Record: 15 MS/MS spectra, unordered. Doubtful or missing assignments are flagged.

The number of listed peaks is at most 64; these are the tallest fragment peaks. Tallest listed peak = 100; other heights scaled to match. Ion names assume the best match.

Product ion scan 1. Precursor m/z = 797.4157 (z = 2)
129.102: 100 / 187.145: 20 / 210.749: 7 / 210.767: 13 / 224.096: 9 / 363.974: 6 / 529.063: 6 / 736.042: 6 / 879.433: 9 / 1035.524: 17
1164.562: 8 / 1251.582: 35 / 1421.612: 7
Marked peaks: y8 at 879.43 | y10 +GV at 1035.52 | y11 +E at 1164.56 | y12 +S at 1251.58 | a2 at 187.15
First choice: TLKSEGVTATTGWSR
Match confidence: 0.90
Other possibilities: n/a
Precursor error: +0.6 ppm
Organism: Bacillus subtilis

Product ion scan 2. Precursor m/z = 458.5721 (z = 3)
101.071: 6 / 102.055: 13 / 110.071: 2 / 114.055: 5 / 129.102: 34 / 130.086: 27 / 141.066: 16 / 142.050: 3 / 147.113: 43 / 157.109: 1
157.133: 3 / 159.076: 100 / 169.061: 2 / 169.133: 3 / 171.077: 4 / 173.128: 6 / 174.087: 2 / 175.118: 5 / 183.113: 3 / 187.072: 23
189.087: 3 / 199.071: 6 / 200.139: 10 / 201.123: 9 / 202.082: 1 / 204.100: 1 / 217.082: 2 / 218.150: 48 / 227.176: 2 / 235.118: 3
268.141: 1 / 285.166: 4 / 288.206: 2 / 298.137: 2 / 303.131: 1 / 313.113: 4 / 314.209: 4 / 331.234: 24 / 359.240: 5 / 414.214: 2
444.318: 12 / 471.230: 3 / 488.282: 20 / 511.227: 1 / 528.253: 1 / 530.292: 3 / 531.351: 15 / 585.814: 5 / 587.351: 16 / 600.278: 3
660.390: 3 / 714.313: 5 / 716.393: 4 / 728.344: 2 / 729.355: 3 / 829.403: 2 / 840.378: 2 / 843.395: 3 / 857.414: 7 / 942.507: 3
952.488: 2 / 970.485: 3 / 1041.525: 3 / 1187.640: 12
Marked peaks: y1 +K at 147.11 | y2 +A at 218.15 | y3 +L at 331.23 | y4 +L at 444.32 | y5 +S at 531.35 | y6 +E at 660.39 | y9^2 +REN at 530.29 | y10 +Q at 1187.64 | b2 +DA at 187.07 | b4 +QR at 471.23 | b5 +E at 600.28 | b6 +N at 714.31 | y1-H2O at 129.10 | y1-NH3 at 130.09 | y2-H2O at 200.14 | y2-NH3 at 201.12 | y3-NH3 at 314.21 | y10-NH3^2 at 585.81 | b2-H2O at 169.06 | a2 at 159.08 | internal ES-CO at 189.09 | internal ES-H2O at 199.07 | internal ES at 217.08 | internal LL at 227.18 | internal QR at 285.17 | internal QREN at 528.25 | imm. Q at 101.07 | imm. E at 102.06
First choice: DAQRENESLLAK
Match confidence: 0.99
Other possibilities: n/a
Precursor error: -0.1 ppm
Organism: Bacillus subtilis

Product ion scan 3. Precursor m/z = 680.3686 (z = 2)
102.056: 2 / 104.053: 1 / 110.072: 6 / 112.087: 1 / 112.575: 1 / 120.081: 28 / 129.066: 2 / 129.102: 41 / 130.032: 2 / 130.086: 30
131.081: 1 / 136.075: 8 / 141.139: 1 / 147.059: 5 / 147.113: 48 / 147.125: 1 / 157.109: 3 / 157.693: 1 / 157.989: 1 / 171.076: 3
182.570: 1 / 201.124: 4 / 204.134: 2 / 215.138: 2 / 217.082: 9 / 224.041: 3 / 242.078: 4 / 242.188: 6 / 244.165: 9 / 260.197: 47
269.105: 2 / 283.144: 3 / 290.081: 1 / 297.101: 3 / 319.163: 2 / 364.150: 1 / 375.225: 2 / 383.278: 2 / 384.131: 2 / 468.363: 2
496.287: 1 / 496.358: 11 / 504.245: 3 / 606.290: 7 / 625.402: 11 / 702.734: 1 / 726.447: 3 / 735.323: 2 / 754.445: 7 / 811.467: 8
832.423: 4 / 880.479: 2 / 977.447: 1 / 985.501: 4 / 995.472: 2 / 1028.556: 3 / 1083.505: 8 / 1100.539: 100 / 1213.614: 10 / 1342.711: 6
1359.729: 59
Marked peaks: y1 +K at 147.11 | y2 +I at 260.20 | y3 +D at 375.23 | y5 +GC[+71.0371] at 606.29 | y6 +E at 735.32 | y8 +IE at 977.45 | b3 +RLL at 383.28 | b4 +I at 496.36 | b5 +E at 625.40 | b6 +E at 754.45 | b7 +G at 811.47 | b8 +C[+71.0371] at 985.50 | b9 +D at 1100.54 | b10 +I at 1213.61 | y1-H2O at 129.10 | y1-NH3 at 130.09 | y2-H2O at 242.19 | b9-NH3 at 1083.51 | a4 at 468.36 | a6 at 726.45 | prec at 1359.73 | internal C[+71.0371]D at 290.08 | imm. E at 102.06 | imm. R-NH3 at 112.09
First choice: RLLIEEGC[+71.0371]DIK
Match confidence: 0.90
Other possibilities: n/a
Organism: Bacillus subtilis

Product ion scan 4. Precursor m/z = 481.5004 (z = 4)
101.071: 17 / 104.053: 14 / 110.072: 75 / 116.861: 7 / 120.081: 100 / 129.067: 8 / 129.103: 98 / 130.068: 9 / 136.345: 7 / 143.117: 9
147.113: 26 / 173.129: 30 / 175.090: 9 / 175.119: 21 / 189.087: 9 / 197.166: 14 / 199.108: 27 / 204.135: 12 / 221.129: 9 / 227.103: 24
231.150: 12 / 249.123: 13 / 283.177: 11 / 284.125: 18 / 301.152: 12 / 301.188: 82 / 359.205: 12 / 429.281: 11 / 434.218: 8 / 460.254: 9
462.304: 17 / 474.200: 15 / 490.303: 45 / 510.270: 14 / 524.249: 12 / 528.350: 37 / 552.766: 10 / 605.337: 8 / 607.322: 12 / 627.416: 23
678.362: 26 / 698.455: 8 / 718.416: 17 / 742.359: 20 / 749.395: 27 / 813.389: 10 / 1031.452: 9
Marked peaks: y1 +R at 175.12 | y4 +TTM(+15.99) at 524.25 | y6 +AF at 742.36 | y7 +A at 813.39 | y10^2 +PGH at 552.77 | b4 at 490.30 | b6 +LD at 718.42 | y3-CH4SO at 359.21 | y4-CH4SO at 460.25 | y5-CH4SO at 607.32 | y7-CH4SO at 749.40 | a4 at 462.30 | internal PGHAA at 434.22 | imm. M at 104.05 | imm. H at 110.07 | imm. F at 120.08
First choice: KITFLDTPGHAAFTTM(+15.99)R
Match confidence: 0.90
Other possibilities: n/a
Precursor error: +0.2 ppm
Organism: Bacillus subtilis

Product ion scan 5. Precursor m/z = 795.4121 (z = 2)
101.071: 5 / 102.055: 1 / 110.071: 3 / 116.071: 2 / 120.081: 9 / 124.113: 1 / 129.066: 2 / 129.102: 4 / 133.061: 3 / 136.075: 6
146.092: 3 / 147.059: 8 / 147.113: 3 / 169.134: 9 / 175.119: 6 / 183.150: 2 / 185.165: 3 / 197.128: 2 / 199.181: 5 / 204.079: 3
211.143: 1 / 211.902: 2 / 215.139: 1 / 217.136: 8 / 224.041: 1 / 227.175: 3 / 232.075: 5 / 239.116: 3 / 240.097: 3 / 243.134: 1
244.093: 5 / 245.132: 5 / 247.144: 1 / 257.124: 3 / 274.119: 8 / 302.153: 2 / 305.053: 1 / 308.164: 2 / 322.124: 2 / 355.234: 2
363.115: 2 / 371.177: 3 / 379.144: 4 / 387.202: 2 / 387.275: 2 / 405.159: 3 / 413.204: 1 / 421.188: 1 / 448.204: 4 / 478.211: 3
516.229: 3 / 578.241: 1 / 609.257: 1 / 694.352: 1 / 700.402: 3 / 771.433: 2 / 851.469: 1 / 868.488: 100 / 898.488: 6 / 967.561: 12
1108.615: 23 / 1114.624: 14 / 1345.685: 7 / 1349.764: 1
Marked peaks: y1 +R at 175.12 | y3 +VI at 387.28 | y6 +PSE at 700.40 | y7 +A at 771.43 | y8 +P at 868.49 | y9 +V at 967.56 | y10 +F at 1114.62 | y12 +GC[+71.0371] at 1345.69 | b2 +LM at 245.13 | b3 +G at 302.15 | y8-NH3 at 851.47 | a2 at 217.14 | internal VP-CO at 169.13 | internal VP at 197.13 | internal GC[+71.0371]-CO at 204.08 | internal GC[+71.0371] at 232.08 | internal FV at 247.14 | internal C[+71.0371]F at 322.12 | internal MGC[+71.0371] at 363.12 | internal GC[+71.0371]F at 379.14 | internal PSEV at 413.20 | internal C[+71.0371]FV at 421.19 | internal GC[+71.0371]FV at 478.21 | imm. E at 102.06 | imm. F at 120.08
First choice: LMGC[+71.0371]FVPAPSEVIR
Match confidence: 0.90
Other possibilities: n/a
Organism: Bacillus subtilis

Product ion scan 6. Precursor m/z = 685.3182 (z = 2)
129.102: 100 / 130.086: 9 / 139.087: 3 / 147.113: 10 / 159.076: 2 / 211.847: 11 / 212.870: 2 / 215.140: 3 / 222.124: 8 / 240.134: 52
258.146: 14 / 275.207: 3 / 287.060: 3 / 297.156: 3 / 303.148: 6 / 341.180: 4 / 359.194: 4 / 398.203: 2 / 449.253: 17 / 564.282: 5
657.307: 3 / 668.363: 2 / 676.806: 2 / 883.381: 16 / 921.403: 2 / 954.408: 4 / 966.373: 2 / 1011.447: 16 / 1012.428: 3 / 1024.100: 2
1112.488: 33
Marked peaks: y1 +K at 147.11 | y2 +K at 275.21 | y3 +C[+71.0371] at 449.25 | y4 +D at 564.28 | y7 +GMM at 883.38 | y8 +A at 954.41 | y9 +G at 1011.45 | y10 +T at 1112.49 | b2 +EK at 258.15 | b3 +T at 359.19 | y1-H2O at 129.10 | y1-NH3 at 130.09 | b2-H2O at 240.13 | b3-H2O at 341.18 | b4-H2O at 398.20 | b7-H2O at 657.31 | prec-NH3^2 at 676.81 | internal TG at 159.08 | internal C[+71.0371]K at 303.15
First choice: EKTGAGMMDC[+71.0371]KK
Match confidence: 0.90
Other possibilities: n/a
Organism: Bacillus subtilis

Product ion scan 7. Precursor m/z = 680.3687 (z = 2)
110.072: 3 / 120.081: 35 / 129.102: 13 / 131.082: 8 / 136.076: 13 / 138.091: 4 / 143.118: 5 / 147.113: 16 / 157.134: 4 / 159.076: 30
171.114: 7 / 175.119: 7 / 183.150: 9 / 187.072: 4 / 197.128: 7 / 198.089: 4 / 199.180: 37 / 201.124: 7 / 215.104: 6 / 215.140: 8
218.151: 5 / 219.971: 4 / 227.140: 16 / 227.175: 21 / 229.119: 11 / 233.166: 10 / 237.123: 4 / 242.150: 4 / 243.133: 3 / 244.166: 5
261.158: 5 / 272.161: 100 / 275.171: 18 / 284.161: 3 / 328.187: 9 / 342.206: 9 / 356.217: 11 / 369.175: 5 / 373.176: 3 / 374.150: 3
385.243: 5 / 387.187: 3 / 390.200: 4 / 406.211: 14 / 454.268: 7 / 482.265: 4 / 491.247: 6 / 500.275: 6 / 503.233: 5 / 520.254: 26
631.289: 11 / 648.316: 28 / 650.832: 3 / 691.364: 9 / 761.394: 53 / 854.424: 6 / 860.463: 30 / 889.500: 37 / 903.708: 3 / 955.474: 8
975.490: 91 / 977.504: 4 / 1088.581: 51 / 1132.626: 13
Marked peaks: y1 +K at 147.11 | y2 +A at 218.15 | y3 +G at 275.17 | y4 +M at 406.21 | y5 +N at 520.25 | y6 +Q at 648.32 | y7 +L at 761.39 | y8 +V at 860.46 | y9 +D at 975.49 | y10 +I at 1088.58 | b2 +TG at 159.08 | b3 +I at 272.16 | b4 +I at 385.24 | b5 +D at 500.28 | y1-H2O at 129.10 | y2-NH3 at 201.12 | y5-NH3 at 503.23 | y6-NH3 at 631.29 | b5-H2O at 482.27 | a2 at 131.08 | a3 at 244.17 | internal GI-CO at 143.12 | internal GI at 171.11 | internal II-CO at 199.18 | internal DV at 215.10 | internal II at 227.18 | internal ID at 229.12 | internal LQ at 242.15 | internal IDV at 328.19 | internal QNM at 374.15
First choice: TGIIDVLQNMGAK
Match confidence: 0.99
Other possibilities: n/a
Precursor error: +0.0 ppm
Organism: Bacillus subtilis

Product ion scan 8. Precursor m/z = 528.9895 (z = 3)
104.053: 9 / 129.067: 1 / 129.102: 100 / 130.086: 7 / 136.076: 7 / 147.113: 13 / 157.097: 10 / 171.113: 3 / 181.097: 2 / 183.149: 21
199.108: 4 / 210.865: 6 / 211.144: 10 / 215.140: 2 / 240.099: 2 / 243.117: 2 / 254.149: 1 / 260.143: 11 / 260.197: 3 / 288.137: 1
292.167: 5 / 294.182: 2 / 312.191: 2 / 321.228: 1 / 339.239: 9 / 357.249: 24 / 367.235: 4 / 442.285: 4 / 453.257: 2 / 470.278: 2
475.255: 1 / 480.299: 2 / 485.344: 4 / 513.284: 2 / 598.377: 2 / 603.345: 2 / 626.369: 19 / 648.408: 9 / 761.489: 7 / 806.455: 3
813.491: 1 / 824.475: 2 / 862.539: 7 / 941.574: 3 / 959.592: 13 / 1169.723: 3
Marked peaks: y1 +K at 147.11 | y2 +L at 260.20 | y3 +P at 357.25 | y4 +K at 485.34 | y5 +Y at 648.41 | y6 +L at 761.49 | y7 +T at 862.54 | y8 +P at 959.59 | y8^2 at 480.30 | y10 +PI at 1169.72 | b2 +GV at 157.10 | b3 +M at 288.14 | b5 +KP at 513.28 | b6 +I at 626.37 | b8 +PT at 824.48 | y1-NH3 at 130.09 | y3-H2O at 339.24 | y8-H2O at 941.57 | b8-H2O at 806.46 | a2 at 129.10 | a3 at 260.14 | a6 at 598.38 | internal PT-CO at 171.11 | internal PT-H2O at 181.10 | internal PI-CO at 183.15 | internal PT at 199.11 | internal PI at 211.14 | internal TL at 215.14 | internal YK at 292.17 | internal IPT-H2O at 294.18 | internal IPT at 312.19 | internal MKPI at 470.28 | internal PTLY at 475.26 | imm. M at 104.05 | imm. Y at 136.08
First choice: GVMKPIPTLYKPLK
Match confidence: 0.99
Other possibilities: n/a
Precursor error: -0.4 ppm
Organism: Bacillus subtilis

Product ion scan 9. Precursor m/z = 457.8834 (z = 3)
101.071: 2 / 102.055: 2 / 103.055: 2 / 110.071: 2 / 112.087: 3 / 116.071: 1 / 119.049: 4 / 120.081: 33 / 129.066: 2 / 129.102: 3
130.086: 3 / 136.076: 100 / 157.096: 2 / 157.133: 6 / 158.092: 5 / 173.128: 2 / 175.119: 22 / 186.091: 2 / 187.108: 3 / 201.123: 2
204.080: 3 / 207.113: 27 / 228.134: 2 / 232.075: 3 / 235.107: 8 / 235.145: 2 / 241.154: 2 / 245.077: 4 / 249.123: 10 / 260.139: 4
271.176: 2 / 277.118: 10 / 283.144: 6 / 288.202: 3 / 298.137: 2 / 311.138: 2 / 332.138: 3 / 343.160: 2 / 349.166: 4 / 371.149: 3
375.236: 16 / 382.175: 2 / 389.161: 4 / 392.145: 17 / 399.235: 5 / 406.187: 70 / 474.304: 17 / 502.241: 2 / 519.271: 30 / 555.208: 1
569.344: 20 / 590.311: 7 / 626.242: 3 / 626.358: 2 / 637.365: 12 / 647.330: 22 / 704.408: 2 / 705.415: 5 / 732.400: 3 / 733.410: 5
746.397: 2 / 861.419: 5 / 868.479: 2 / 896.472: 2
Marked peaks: y1 +R at 175.12 | y2 +C[+71.0371] at 349.17 | y3 +G at 406.19 | y4 +L at 519.27 | y4^2 at 260.14 | y5 +A at 590.31 | y6 +G at 647.33 | y7 +V at 746.40 | y8 +D at 861.42 | b2 +AY at 235.11 | b3 +F at 382.18 | b5 +ED at 626.24 | y1-NH3 at 158.09 | y2-NH3 at 332.14 | y3-NH3 at 389.16 | y4-NH3 at 502.24 | a2 at 207.11 | internal GA-CO at 101.07 | internal GA at 129.07 | internal VG-CO at 129.10 | internal VG at 157.10 | internal GC[+71.0371]-CO at 204.08 | internal VGA at 228.13 | internal GC[+71.0371] at 232.08 | internal ED at 245.08 | internal FE-CO at 249.12 | internal FE at 277.12 | internal YF-CO at 283.14 | internal YF at 311.14 | internal DVGA at 343.16 | internal FED at 392.15 | internal YFED at 555.21 | imm. E at 102.06 | imm. R-NH3 at 112.09 | imm. F at 120.08 | imm. Y at 136.08
First choice: AYFEDVGALGC[+71.0371]R
Match confidence: 0.90
Other possibilities: n/a
Organism: Bacillus subtilis

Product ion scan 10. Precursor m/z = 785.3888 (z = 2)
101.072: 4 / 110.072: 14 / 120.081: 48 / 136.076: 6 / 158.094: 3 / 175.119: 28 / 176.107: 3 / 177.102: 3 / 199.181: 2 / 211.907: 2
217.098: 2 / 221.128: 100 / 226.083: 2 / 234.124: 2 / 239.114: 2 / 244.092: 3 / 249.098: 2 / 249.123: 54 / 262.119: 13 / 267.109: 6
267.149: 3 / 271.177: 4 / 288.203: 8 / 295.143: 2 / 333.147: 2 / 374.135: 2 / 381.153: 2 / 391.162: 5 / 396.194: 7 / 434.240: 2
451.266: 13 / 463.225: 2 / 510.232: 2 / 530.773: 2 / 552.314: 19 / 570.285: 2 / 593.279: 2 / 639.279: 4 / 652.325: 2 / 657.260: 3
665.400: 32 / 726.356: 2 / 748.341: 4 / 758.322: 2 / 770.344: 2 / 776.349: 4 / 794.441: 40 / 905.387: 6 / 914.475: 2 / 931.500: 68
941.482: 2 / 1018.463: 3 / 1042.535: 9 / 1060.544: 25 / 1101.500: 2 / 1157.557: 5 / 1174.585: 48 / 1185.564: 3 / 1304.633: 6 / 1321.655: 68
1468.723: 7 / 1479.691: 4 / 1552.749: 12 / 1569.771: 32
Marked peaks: y1 +R at 175.12 | y13 at 1321.66 | y14 +F at 1468.72 | b2 +TF at 249.12 | y1-NH3 at 158.09 | y13-NH3 at 1304.63 | y13-H2O^2 at 652.33 | y14-NH3^2 at 726.36 | a2 at 221.13 | prec at 1569.77 | imm. F at 120.08
First choice: TFSSC[+71.0371]SAVAPKTGSR
Match confidence: 0.55
Other possibilities: TFSSSC[+71.0371]AVAPKTGSR [0.05]
Two adjacent residues could be the other way round.

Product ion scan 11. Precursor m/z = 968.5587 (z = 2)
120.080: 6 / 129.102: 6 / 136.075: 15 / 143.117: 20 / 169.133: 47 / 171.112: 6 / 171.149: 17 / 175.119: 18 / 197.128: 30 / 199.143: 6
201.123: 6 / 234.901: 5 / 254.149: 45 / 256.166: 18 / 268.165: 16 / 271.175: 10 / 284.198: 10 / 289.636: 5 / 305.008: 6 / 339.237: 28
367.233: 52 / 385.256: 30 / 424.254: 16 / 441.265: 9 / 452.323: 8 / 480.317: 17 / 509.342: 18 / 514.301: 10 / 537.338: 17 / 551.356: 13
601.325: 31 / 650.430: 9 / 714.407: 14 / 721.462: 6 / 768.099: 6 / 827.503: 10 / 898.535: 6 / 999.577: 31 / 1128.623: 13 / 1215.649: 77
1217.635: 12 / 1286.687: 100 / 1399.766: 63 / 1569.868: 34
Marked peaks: y1 +R at 175.12 | y3 +PL at 385.26 | y4 +E at 514.30 | y5 +S at 601.33 | y6 +I at 714.41 | y7 +L at 827.50 | y8 +A at 898.54 | y9 +T at 999.58 | y10 +E at 1128.62 | y11 +S at 1215.65 | y12 +A at 1286.69 | y13 +L at 1399.77 | y15 +GL at 1569.87 | b2 +GI at 171.11 | b3 +P at 268.17 | b4 +V at 367.23 | b5 +G at 424.25 | b6 +L at 537.34 | b7 +L at 650.43 | b8 +A at 721.46 | y2-NH3 at 271.18 | a2 at 143.12 | a4 at 339.24 | a6 at 509.34 | internal PV-CO at 169.13 | internal PV at 197.13 | internal IS at 201.12 | internal PVG at 254.15 | internal GLL at 284.20 | internal PVGLL at 480.32 | internal PVGLLA at 551.36
First choice: GIPVGLLASETALISEPLR
Match confidence: 0.99
Other possibilities: n/a
Precursor error: -0.6 ppm
Organism: Bacillus subtilis

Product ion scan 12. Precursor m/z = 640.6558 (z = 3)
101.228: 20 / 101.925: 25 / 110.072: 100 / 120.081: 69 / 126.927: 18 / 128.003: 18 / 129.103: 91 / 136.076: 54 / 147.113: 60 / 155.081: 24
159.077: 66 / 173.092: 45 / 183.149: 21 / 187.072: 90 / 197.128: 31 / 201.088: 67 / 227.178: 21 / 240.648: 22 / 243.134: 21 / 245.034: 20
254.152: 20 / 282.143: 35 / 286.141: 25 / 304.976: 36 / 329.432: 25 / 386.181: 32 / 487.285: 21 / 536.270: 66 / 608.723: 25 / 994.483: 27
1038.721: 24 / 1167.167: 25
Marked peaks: no ion series assigned
First choice: no confident match

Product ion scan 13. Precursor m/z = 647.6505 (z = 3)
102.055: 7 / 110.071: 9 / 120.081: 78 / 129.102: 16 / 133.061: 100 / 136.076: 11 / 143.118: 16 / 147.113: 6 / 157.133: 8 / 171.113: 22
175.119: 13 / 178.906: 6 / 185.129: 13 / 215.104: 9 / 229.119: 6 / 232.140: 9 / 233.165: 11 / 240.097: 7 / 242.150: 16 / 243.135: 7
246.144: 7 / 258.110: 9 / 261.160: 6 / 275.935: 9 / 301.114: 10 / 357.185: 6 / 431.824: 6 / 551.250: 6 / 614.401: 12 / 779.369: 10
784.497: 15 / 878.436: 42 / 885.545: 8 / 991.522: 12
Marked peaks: no ion series assigned
First choice: unknown

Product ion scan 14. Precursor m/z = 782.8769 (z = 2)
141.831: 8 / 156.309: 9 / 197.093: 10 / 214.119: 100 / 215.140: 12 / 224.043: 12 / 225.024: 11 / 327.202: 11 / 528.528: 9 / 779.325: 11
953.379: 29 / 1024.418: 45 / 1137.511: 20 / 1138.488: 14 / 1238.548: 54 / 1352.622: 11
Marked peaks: no ion series assigned
First choice: no reliable match

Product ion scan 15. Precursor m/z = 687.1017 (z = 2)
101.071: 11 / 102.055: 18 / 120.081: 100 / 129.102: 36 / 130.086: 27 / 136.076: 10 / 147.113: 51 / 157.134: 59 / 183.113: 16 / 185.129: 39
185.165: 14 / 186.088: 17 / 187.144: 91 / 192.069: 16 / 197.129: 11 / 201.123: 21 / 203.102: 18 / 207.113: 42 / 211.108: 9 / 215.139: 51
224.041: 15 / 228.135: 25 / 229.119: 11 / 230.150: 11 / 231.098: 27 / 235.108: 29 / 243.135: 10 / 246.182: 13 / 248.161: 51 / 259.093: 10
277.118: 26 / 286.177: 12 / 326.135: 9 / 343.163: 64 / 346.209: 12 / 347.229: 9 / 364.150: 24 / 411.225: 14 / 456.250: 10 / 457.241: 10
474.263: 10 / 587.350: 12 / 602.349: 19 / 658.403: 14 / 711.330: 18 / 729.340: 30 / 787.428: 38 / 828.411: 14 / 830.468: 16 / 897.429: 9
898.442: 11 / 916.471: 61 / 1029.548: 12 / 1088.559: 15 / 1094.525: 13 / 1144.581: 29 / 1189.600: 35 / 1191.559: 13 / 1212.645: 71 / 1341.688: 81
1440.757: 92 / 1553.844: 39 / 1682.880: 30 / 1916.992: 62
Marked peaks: no ion series assigned
First choice: no reliable match

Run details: The biological material was derived from Bacillus subtilis subsp. subtilis str. 168. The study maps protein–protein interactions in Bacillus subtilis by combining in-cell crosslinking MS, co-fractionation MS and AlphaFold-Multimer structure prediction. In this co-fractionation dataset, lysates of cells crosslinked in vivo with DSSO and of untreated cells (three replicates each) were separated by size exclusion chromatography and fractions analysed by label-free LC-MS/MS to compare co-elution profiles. Digest: trypsin. Spectra from Q Exactive.